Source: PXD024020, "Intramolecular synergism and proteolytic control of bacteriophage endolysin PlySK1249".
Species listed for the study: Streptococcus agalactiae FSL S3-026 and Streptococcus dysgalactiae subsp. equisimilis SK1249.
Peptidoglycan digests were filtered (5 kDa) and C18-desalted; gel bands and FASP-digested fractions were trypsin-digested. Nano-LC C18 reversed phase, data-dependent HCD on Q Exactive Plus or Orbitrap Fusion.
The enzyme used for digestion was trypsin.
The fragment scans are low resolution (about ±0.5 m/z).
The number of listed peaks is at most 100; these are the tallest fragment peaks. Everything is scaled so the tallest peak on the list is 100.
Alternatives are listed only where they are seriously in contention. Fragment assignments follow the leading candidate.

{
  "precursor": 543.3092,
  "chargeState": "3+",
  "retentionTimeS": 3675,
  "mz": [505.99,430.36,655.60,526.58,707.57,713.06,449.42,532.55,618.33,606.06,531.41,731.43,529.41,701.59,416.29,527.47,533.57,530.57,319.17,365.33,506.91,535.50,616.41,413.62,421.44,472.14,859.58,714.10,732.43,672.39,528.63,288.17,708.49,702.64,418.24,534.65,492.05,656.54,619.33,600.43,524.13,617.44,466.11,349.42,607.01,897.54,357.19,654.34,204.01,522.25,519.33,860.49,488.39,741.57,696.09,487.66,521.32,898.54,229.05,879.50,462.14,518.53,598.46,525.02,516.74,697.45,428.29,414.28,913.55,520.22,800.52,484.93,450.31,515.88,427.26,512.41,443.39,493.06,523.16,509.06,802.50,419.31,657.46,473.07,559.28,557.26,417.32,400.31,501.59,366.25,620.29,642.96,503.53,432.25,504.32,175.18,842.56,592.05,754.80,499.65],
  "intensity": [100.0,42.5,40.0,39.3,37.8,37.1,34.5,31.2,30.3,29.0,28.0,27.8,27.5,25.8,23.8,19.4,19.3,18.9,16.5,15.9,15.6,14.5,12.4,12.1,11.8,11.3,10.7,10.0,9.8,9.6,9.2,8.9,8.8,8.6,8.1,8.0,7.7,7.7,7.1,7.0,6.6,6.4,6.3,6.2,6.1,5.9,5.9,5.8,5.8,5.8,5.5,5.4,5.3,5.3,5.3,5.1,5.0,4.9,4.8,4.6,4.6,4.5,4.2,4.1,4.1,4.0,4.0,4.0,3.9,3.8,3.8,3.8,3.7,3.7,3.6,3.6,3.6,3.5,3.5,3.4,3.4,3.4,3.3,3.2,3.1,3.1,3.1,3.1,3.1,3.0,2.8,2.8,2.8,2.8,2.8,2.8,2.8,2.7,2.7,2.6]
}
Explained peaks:
319.17 → y3 +DGK
418.24 → y4 +V
618.33 → y6 +AE
731.43 → y7 +I
802.50 → y8 +A
707.57 → y14 2+
428.29 → b4
598.46 → b6 +AV
697.45 → b7 +V
413.62 → b8 2+ +E
897.54 → b9 +A
449.42 → b9 2+
505.99 → b10 2+ +I
606.06 → b12 2+ +AE
655.60 → b13 2+ +V
713.06 → b14 2+ +D
532.55 → b11-H2O 2+
619.33 → y6 M+1
732.43 → y7 M+1
Call: RGTIAVVEAIAEVDGK
Reliability: secure, 99%
Error: +7.2 ppm
Matched intensity: 41%
Cleavages seen: 10 of 15
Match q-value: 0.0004
Protein's organism: Streptococcus agalactiae
Measured neutral mass: 1626.906 Da